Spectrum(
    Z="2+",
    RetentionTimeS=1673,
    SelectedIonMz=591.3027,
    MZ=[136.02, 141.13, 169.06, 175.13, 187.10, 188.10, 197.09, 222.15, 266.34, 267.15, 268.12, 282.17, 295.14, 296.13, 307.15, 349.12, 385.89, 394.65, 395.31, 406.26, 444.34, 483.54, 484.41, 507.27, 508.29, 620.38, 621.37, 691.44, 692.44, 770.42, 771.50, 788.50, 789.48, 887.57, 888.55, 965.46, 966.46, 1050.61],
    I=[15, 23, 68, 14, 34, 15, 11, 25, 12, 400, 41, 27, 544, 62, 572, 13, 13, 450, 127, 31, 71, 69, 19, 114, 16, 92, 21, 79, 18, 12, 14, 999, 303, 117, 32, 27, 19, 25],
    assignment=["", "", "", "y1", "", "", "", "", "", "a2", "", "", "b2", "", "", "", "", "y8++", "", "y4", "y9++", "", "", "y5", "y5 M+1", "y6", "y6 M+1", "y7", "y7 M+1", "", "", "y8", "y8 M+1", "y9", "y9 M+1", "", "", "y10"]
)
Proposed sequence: MYVPAITGSSR
Conf.: secure, 99%
Mods: none; Calculated monoisotopic mass: 1180.5910 Da; Intensity explained: 73%; Bond coverage: 8 of 10; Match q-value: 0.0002; Neutral mass: 1180.591 Da

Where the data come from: Sample details: organism: Ruminiclostridium cellulolyticum + Desulfovibrio vulgaris + Methanospirillum hungatei + Methanosaeta concilii; strain: H10 + Hildenborough + JF-1 + GP6; material: cells (quad-culture cell pellet); medium: modified VM medium with 10 g/L cellulose. Cleaved with trypsin. Setup: LTQ Orbitrap Elite, HCD. Fragment m/z values are accurate only to about 0.5.